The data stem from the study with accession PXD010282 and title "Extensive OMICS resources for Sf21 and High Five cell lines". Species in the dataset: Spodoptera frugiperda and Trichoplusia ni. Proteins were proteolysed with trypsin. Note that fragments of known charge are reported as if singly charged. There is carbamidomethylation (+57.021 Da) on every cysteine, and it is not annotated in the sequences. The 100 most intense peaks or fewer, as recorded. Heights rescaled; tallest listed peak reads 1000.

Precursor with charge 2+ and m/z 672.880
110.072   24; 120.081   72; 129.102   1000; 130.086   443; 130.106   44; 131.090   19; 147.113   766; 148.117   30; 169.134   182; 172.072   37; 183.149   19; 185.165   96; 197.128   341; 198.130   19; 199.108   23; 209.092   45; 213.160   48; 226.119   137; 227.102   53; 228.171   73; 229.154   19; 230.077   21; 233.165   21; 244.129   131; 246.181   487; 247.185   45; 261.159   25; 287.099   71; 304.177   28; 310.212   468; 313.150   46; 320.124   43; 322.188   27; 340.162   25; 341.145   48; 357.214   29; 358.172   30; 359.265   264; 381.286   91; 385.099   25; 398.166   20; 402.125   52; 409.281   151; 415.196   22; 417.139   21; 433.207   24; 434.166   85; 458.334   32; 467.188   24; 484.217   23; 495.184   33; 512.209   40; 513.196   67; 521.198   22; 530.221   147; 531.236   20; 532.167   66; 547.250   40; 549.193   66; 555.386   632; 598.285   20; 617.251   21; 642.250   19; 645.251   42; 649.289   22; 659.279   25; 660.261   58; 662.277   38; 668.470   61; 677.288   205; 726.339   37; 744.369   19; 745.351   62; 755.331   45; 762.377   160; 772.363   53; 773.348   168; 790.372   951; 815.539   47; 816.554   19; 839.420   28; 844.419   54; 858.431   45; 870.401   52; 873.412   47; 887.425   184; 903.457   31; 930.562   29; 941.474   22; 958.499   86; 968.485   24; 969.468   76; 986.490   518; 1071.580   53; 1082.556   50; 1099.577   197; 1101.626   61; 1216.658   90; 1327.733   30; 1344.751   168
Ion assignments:
147.113	y1
246.181	y2
359.265	y3
458.334	y4
555.386	y5
668.470	y6
815.539	y7
930.562	y8
1101.626	y10
1216.658	y11
244.129	b2
358.172	b3
415.196	b4
530.221	b5
677.288	b6
790.372	b7
887.425	b8
986.490	b9
1099.577	b10
129.102	y1-18
130.086	y1-17
228.171	y2-18
229.154	y2-17
226.119	b2-18
227.102	b2-17
340.162	b3-18
341.145	b3-17
398.166	b4-17
512.209	b5-18
513.196	b5-17
659.279	b6-18
660.261	b6-17
772.363	b7-18
773.348	b7-17
870.401	b8-17
968.485	b9-18
969.468	b9-17
1082.556	b10-17
762.377	a7
958.499	a9
1071.580	a10
1344.751	parent
169.134	internal-PV-28
172.072	internal-NG
185.165	internal-VL-28
197.128	internal-PV
213.160	internal-VL
230.077	internal-DN
233.165	internal-FI-28
261.159	internal-FI
287.099	internal-DNG
310.212	internal-IPV
320.124	internal-GDF
402.125	internal-DNGD
409.281	internal-PVLV
433.207	internal-GDFI
434.166	internal-NGDF
120.081	immonium F
130.106	y1-18 iso1
131.090	y1-17 iso1
148.117	y1 iso1
198.130	internal-PV iso1
247.185	y2 iso1
Proposed peptides:
#1 KDNGDFIPVLVK (99%)
Mods: none
Elemental formula: C62H101N15O18
Share of listed intensity explained: 88%
Cleavages seen: 11 of 11
Order not fixed by the main ion series: none